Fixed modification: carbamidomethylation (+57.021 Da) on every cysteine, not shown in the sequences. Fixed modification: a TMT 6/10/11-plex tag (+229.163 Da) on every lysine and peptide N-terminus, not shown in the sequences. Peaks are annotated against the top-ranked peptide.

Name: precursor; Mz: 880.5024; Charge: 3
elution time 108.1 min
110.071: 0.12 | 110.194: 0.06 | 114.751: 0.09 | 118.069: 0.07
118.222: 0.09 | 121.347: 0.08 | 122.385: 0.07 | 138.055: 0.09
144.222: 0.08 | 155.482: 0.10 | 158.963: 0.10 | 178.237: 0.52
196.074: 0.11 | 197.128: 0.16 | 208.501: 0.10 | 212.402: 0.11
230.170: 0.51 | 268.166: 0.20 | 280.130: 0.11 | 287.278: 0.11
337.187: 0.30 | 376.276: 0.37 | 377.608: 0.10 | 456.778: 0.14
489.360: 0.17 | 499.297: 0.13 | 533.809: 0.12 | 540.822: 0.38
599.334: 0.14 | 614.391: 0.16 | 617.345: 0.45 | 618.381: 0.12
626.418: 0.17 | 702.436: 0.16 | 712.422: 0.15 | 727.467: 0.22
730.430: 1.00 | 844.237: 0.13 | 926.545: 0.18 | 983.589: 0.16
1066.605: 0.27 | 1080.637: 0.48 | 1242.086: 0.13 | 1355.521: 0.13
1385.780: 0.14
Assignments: 376.276 (y1 +K); 489.360 (y2 +L); 626.418 (y3 +H); 727.467 (y4 +T); 456.778 (y6 2+ +GQ); 983.589 (y7 +A); 1080.637 (y8 +P); 540.822 (y8 2+); 1385.780 (y11 +TGF); 617.345 (b5); 730.430 (b6 +I); 926.545 (b8 +PV); 599.334 (b5-H2O); 712.422 (b6-H2O); 1066.605 (b10-H2O); 702.436 (a6); 197.128 (PV internal); 268.166 (PVA internal); 110.071 (imm H); 230.170 (tag ion)
Peptide call: AAGSTIPVASVATGFPAGQTHLK
Certainty: high
Theoretical neutral mass: 2638.4848 Da
Bond coverage: 11 of 22
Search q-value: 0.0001
Taxon: Felis catus
Neutral mass: 2638.485 Da

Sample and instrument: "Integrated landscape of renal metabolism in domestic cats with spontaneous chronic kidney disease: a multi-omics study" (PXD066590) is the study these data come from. Organism(s): Felis catus. The study profiles metabolic reprogramming in the kidneys of domestic cats with spontaneous chronic kidney disease, comparing healthy controls, early-stage (IRIS 1/2) and late-stage (IRIS 3/4) CKD. Renal cortex and medulla proteomes were measured with TMT 6-plex multiplexing, with pooled reference channels in every set, alongside serum metabolomics and tissue RNA-seq. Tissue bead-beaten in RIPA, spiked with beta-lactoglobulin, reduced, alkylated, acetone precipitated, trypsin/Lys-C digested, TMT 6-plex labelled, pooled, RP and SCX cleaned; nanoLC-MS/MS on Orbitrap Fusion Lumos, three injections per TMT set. Enzyme: trypsin. Instrument | Orbitrap Fusion Lumos.